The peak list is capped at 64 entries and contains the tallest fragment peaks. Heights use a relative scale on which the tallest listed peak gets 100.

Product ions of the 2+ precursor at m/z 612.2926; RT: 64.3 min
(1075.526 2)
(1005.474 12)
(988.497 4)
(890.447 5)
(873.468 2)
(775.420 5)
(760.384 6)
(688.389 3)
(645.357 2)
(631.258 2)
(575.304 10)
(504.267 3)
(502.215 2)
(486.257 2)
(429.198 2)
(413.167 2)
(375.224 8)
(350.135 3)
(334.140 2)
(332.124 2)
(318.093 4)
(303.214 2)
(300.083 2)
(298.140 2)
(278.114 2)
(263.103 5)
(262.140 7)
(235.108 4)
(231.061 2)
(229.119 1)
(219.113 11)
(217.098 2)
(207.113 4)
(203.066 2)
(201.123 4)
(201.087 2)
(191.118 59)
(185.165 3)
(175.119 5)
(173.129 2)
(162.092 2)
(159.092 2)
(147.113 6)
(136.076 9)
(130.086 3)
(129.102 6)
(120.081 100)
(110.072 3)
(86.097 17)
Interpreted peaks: 147.113 is y1 | 262.140 is y2 | 375.224 is y3 | 504.267 is y4 | 575.304 is y5 | 688.389 is y6 | 775.420 is y7 | 890.447 is y8 | 1005.474 is y9 | 219.113 is b2 | 334.140 is b3 | 129.102 is y1-H2O | 130.086 is y1-NH3 | 486.257 is y4-H2O | 191.118 is a2 | 173.129 is int. SI-CO | 201.087 is int. AE | 201.123 is int. SI | 203.066 is int. DS | 229.119 is int. LD | 231.061 is int. DD | 263.103 is int. FD | 300.083 is int. DDS-H2O | 318.093 is int. DDS | 429.198 is int. AELD | 86.097 is imm(L/I) | 120.081 is imm(F)
Interpretation: AFDDSIAELDK
Match probability: 99%
Mods: none | Precursor error: -0.9 ppm | Matched intensity: 81% | Cleavages seen: 9 of 10 | Observed mass: 1222.571 Da | Order not fixed by the main ion series: A1-F2
Probable second peptide in the scan: FSDIDEVIER (2+, m/z 611.80): 175.119 is y1 | 235.108 is b2 | 350.135 is b3 | 645.357 is y5 | 760.384 is y6 | 873.468 is y7 | 988.497 is y8 | 1075.526 is y9

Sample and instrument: Enzyme: trypsin. Instrument for these spectra: Q Exactive.